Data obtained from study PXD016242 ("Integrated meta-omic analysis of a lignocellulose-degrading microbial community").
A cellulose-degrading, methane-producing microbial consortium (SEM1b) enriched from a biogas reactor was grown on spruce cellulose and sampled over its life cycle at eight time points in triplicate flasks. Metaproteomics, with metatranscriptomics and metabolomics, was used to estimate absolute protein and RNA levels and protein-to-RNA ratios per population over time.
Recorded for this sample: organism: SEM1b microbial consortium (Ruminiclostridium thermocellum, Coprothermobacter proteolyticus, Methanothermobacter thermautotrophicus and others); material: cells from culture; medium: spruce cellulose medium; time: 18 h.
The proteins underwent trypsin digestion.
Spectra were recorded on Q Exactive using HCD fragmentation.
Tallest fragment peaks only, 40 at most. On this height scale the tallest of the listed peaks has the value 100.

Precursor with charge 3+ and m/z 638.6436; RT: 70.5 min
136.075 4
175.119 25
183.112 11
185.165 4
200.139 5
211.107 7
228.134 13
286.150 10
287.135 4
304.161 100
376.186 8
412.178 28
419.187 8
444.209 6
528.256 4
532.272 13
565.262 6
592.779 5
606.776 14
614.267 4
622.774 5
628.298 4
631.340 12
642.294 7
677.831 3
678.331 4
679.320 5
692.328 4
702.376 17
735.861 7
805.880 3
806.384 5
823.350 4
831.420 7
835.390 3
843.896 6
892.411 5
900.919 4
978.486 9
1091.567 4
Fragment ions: 175.119 (y1 +R) | 304.161 (y2 +E) | 419.187 (y3 +D) | 532.272 (y4 +I) | 631.340 (y5 +V) | 702.376 (y6 +A) | 831.420 (y7 +E) | 978.486 (y8 +F) | 1091.567 (y9 +I) | 622.774 (y10++ +D[Cation:Ca]) | 679.320 (y11++ +I) | 735.861 (y12++ +I) | 843.896 (y14++ +TD) | 900.919 (y15++ +N) | 228.134 (b2 +LN) | 444.209 (b4 +TD) | 823.350 (b7 +IID[Cation:Ca]) | 286.150 (y2-H2O) | 287.135 (y2-NH3) | 614.267 (y10-NH3++) | 835.390 (y14-NH3++) | 892.411 (y15-NH3++) | 211.107 (b2-NH3) | 200.139 (a2)
Peptide call: LNTDIIDIFEAVIDER, carrying a calcium ion in place of two protons (+37.947 Da) at an undetermined site
Estimated probability: 90%
Lower-ranked matches: none
From protein: Phosphoribosylamine--glycine ligase (purD, A3DEU8)
Observed mass: 1912.909 Da